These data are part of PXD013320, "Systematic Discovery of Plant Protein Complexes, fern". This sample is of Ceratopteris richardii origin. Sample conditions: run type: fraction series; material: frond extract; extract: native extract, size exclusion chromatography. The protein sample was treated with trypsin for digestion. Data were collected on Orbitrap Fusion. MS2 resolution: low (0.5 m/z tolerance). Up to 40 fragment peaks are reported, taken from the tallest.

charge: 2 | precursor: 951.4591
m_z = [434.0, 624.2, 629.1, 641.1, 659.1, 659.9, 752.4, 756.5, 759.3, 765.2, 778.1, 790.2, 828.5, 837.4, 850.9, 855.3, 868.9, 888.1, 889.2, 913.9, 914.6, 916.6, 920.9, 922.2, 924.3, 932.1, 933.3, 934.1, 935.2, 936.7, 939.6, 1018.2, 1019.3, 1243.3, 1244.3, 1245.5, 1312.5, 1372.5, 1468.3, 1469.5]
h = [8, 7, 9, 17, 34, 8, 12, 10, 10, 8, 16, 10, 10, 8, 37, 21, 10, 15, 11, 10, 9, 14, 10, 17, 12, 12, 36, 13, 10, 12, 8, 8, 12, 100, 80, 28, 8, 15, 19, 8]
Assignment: DISGGTQPGAEVQEVSAEK
Posterior probability: 90%
Monoisotopic mass: 1900.9014 Da
Share of listed intensity explained: 43%
Bonds covered: 6 of 18
Protein match: Uncharacterized protein (KP509_34G055000, A0A8T2QK62)
Protein positions: 4342-4360
Precursor neutral mass: 1900.904 Da
Order taken from the database: D1-I2, S3-G4, G5-Q7, P8-A10, E11-V12, Q13-V15, S16-K19
Peak labels:
434.0  y4
790.2  y7
1018.2  y9
1243.3  y12
765.2  y15 2+
837.4  y17 2+
659.1  b7
1468.3  b15
641.1  b7-H2O
659.9  b7 iso1
1244.3  y12 iso1